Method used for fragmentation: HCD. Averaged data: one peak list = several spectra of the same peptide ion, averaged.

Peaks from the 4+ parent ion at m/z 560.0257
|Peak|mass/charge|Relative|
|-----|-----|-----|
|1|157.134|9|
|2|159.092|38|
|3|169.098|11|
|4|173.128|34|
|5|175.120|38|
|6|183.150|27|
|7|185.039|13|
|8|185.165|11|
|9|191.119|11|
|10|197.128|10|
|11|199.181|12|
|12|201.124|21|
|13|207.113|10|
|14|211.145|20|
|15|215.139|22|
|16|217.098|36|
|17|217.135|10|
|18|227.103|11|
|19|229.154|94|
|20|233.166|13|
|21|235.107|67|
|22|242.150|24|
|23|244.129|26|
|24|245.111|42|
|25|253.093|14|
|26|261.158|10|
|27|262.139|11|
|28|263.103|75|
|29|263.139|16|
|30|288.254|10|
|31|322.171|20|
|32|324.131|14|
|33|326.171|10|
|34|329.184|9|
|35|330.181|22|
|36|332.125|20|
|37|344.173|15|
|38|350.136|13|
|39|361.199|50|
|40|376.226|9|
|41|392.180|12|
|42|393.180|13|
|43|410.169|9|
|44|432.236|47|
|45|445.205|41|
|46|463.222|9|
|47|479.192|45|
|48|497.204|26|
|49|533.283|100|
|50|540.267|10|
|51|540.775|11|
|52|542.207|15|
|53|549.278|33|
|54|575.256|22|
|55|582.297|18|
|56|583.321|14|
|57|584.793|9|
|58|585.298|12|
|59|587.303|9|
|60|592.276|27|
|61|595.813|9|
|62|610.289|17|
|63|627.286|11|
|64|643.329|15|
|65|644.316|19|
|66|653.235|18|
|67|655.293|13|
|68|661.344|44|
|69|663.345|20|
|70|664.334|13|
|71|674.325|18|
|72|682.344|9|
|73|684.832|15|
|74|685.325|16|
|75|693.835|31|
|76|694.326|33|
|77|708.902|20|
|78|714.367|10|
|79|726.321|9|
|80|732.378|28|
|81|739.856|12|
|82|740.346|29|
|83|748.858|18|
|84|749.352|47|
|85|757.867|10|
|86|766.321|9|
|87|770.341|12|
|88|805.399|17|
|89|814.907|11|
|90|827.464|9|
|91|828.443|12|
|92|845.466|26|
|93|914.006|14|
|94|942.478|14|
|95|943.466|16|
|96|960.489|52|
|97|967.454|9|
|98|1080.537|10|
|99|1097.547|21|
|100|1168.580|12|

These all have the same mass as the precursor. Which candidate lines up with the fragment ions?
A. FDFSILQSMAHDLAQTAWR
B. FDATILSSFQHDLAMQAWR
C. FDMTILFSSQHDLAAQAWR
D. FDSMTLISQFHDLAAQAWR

A, that is, FDFSILQSMAHDLAQTAWR. Ion matches (b and y): 18 for A, 5 for B, 5 for C and 6 for D.

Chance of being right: 99%
Fragment assignments:
| m/z | ion |
|---|---|
| 175.12 | y1 |
| 361.20 | y2 |
| 432.24 | y3 |
| 533.28 | y4 |
| 661.34 | y5 |
| 732.38 | y6 |
| 845.47 | y7 |
| 960.49 | y8 |
| 1097.55 | y9 |
| 549.28 | y9++ |
| 1168.58 | y10 |
| 584.79 | y10++ |
| 693.84 | y12++ |
| 757.87 | y13++ |
| 263.10 | b2 |
| 410.17 | b3 |
| 497.20 | b4 |
| 610.29 | b5 |
| 344.17 | y2-NH3 |
| 643.33 | y5-H2O |
| 644.32 | y5-NH3 |
| 322.17 | y5-H2O++ |
| 714.37 | y6-H2O |
| 827.46 | y7-H2O |
| 828.44 | y7-NH3 |
| 942.48 | y8-H2O |
| 943.47 | y8-NH3 |
| 1080.54 | y9-NH3 |
| 540.27 | y9-H2O++ |
| 684.83 | y12-H2O++ |
| 685.33 | y12-NH3++ |
| 748.86 | y13-H2O++ |
| 749.35 | y13-NH3++ |
| 805.40 | y14-H2O++ |
| 479.19 | b4-H2O |
| 592.28 | b5-H2O |
| 235.11 | a2 |
| 582.30 | a5 |
| 173.13 | SI-CO internal |
| 201.12 | SI internal |
| 242.15 | LQ internal |
| 253.09 | HD internal |
| 324.13 | AHD internal |
| 329.18 | LQS internal |
| 332.13 | DFS-H2O internal |
| 350.14 | DFS internal |
| 463.22 | DFSI internal |
| 159.09 | Imm-W |
| 540.78 | y9-H2O++ iso1 |
| 585.30 | y10++ iso1 |
| 694.33 | y12++ iso1 |